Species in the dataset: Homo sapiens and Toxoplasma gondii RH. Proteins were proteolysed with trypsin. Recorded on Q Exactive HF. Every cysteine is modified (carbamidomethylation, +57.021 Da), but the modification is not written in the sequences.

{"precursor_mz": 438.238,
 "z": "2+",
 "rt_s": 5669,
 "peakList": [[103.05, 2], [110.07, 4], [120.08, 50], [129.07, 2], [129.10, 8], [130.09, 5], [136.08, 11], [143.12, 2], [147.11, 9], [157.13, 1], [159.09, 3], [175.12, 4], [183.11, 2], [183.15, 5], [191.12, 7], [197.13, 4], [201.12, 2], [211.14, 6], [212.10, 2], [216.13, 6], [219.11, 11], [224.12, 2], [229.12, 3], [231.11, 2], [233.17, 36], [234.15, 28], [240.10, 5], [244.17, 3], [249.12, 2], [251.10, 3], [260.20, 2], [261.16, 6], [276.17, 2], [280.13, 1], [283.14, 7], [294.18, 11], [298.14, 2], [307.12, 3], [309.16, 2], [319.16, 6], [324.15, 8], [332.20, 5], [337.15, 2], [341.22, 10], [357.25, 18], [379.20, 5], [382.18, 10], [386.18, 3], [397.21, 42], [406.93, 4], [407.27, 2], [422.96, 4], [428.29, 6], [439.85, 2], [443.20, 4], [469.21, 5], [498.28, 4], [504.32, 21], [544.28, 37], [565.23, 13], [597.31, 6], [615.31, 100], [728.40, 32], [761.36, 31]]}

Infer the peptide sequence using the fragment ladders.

Charge 2+ and m/z 438.238 put the neutral mass of the precursor at 874.461 Da.

y ladder, read from the C-terminal end, beginning with water plus a proton (19.018):
y1 147.11: +128.09 = K
y2 234.15: +87.04 = S
y3 397.21: +163.06 = Y
y4 544.28: +147.07 = F
y5 615.31: +71.03 = A
y6 728.40: +113.09 = L/I
Gap from the last y ion to MH+: 147.07 = F

b fragments, read from the N-terminus, starting with one proton (1.007):
b2 261.16: +260.15 = maybe F + L/I; order not shown
b3 332.20: +71.04 = A

FLAFYSK is the matched peptide, and its calculated mass is 874.459 Da. The mass differences alone cannot distinguish L from I.

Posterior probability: 99%
Peak assignments: 147.11 -> y1; 234.15 -> y2; 397.21 -> y3; 544.28 -> y4; 615.31 -> y5; 728.40 -> y6; 261.16 -> b2; 332.20 -> b3; 129.10 -> y1-H2O; 130.09 -> y1-NH3; 216.13 -> y2-H2O; 379.20 -> y3-H2O; 597.31 -> y5-H2O; 233.17 -> a2; 191.12 -> AF-CO internal; 219.11 -> AF internal; 251.10 -> YS internal; 382.18 -> AFY internal; 469.21 -> AFYS internal; 120.08 -> imm F; 136.08 -> imm Y